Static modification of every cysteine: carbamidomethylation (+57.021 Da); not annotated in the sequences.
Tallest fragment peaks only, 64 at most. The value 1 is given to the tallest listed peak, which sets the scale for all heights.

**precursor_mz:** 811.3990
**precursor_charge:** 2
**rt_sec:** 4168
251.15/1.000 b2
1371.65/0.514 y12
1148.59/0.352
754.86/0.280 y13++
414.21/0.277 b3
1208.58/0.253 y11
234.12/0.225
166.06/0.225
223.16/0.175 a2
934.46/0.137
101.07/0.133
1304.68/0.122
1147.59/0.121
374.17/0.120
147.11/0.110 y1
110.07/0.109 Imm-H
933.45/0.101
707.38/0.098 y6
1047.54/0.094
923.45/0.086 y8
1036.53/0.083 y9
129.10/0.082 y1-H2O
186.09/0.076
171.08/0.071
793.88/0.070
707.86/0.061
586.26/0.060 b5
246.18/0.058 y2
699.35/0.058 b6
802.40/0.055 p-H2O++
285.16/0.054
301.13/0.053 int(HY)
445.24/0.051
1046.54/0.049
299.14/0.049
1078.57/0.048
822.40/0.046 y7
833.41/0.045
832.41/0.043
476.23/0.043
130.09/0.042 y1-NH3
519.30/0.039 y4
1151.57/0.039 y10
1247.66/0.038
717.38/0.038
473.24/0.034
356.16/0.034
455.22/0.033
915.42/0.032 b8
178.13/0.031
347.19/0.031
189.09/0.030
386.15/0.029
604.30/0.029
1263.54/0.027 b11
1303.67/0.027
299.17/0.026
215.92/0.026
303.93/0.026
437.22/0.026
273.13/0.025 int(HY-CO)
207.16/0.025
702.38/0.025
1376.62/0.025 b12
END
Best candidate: LHYGDLTDSTCLVK
Assignment confidence: confident
Monoisotopic mass: 1620.7818 Da
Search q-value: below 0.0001
Source protein: GDP-mannose 4,6 dehydratase (Gmds, Q8K0C9)
Location: 82-95
Probable co-eluting peptide: STQGVTLTDLQEAEK (2+), giving b2 189.09, y3 347.19, b4 374.17, b5 473.24, y4 476.23, y5 604.30, y6 717.38, y7 832.41, y8 933.45, y9 1046.54, y10 1147.59, y12 1303.67

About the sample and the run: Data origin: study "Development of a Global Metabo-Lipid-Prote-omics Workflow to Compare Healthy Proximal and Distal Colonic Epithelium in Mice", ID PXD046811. The biological source of the sample is Mus musculus. Recorded for this sample: genotype: wild type; health: healthy. For digestion, trypsin was used. The peptide ions were fragmented by HCD; the mass spectrometer was Q Exactive HF-X.